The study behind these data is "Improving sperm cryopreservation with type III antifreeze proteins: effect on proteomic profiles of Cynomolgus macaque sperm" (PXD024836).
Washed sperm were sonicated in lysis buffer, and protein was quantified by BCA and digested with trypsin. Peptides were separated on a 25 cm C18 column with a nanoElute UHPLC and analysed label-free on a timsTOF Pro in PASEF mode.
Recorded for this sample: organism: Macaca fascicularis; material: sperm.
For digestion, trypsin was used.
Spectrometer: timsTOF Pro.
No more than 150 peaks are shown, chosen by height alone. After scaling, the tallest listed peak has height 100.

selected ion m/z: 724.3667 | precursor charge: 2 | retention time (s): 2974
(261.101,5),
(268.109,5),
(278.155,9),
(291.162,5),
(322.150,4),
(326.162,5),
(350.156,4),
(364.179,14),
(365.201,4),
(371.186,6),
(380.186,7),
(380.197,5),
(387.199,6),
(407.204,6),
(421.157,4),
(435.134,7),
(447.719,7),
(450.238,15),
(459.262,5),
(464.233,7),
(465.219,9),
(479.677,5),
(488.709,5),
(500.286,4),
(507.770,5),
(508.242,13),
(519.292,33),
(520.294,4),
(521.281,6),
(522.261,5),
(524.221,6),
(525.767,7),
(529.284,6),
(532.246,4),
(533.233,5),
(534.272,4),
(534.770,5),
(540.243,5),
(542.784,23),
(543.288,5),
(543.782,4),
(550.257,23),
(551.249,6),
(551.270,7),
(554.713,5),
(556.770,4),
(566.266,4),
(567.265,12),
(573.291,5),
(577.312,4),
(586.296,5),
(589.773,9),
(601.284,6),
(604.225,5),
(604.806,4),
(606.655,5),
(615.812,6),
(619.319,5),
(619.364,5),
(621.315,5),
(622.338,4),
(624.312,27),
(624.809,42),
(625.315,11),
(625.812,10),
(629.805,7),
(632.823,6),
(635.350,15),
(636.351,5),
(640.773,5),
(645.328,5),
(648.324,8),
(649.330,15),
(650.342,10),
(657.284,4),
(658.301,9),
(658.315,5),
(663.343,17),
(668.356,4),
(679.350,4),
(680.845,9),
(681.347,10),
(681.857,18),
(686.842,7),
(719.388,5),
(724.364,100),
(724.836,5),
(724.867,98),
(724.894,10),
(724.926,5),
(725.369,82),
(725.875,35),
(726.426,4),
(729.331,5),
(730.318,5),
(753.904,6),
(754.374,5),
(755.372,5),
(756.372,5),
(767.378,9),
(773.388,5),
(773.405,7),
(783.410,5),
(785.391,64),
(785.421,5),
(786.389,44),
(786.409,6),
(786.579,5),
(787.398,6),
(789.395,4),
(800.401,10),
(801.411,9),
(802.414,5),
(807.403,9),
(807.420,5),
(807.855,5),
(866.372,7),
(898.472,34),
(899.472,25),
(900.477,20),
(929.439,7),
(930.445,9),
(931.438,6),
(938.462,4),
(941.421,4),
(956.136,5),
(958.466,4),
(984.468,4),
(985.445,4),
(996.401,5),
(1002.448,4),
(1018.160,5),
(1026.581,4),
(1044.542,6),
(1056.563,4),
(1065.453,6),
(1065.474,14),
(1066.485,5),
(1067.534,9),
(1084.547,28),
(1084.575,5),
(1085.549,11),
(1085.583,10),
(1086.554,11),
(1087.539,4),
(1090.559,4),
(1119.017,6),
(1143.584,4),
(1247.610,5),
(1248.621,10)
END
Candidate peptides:
1. SLYWLHELQMK, probability 0.99
Formula: C68H102N16O17S
Theoretical neutral mass: 1446.7330 Da
Intensity explained: 52%
Bond coverage: 8 of 10
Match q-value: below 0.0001
Order taken from the database: L8-Q9, M10-K11
Annotated peaks: 278.155 is y2 | 364.179 is b3 | 371.186 is internal ELQ | 465.219 is b7^2+ | 519.292 is y4 | 520.294 is y4 iso1 | 532.246 is b4-H2O | 534.272 is y8-NH3^2+ | 534.770 is y8-NH3^2+ iso1 | 542.784 is y8^2+ | 543.288 is y8^2+ iso1 | 550.257 is b4 | 566.266 is internal WLHE | 615.812 is y9-NH3^2+ | 624.312 is y9^2+ | 635.350 is a5 | 636.351 is a5 iso1 | 645.328 is b5-H2O | 648.324 is y5 | 663.343 is b5 | 680.845 is y10^2+ | 681.347 is y10^2+ iso1 | 724.364 is parent^2+ | 724.867 is parent^2+ iso1 | 725.369 is parent^2+ iso2 | 725.875 is parent^2+ iso3 | 767.378 is y6-H2O | 785.391 is y6 | 786.389 is y6 iso1 | 787.398 is y6 iso2 | 800.401 is b6 | 801.411 is b6 iso1 | 802.414 is b6 iso2 | 898.472 is y7 | 899.472 is y7 iso1 | 900.477 is y7 iso2 | 929.439 is b7 | 1067.534 is y8-NH3 | 1084.575 is y8 | 1247.610 is y9